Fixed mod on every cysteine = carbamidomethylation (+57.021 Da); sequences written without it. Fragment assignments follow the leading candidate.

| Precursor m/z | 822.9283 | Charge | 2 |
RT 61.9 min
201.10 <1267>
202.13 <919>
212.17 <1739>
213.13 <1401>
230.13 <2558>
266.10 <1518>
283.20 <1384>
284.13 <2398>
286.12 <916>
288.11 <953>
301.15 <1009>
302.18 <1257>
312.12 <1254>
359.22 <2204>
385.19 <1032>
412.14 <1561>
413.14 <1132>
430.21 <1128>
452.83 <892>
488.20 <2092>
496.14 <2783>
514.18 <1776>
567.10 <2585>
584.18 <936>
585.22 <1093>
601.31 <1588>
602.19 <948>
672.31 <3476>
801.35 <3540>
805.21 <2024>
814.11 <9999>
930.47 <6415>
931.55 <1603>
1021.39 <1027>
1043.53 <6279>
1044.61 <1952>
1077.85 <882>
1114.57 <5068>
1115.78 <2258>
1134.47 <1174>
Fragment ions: y2 (288.11), y3 (359.22), y4 (488.20), y5 (601.31), y6 (672.31), y7 (801.35), y8 (930.47), y9 (1043.53), y10 (1114.57), b2 (230.13), b3 (301.15), b4 (430.21), b6 (602.19), b2-H2O (212.17), b3-H2O (283.20), b3-NH3 (284.13), b4-H2O (412.14), b5-NH3 (514.18), b6-H2O (584.18), b6-NH3 (585.22), parent-H2O^2 (814.11), y8 13C (931.55), y9 13C (1044.61)
Call: QTAETALEEALEALR [very strong, 99%]
Modified residues: none
Molecular formula: C69H117N19O27
Cleavages seen: 12 of 14
Species: Bacillus subtilis
Precursor neutral mass: 1643.842 Da

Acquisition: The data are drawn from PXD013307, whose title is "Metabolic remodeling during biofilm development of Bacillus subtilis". The sample was sourced from Bacillus subtilis subsp. subtilis NCIB 3610 = ATCC 6051 = DSM 10. Conditions of this sample: strain: NCIB 3610; material: pellicle biofilm cells; time: 28 h. Peptides were generated by digestion with trypsin. Fragment ions were generated by HCD. The fragment scans are low resolution (about ±0.5 m/z).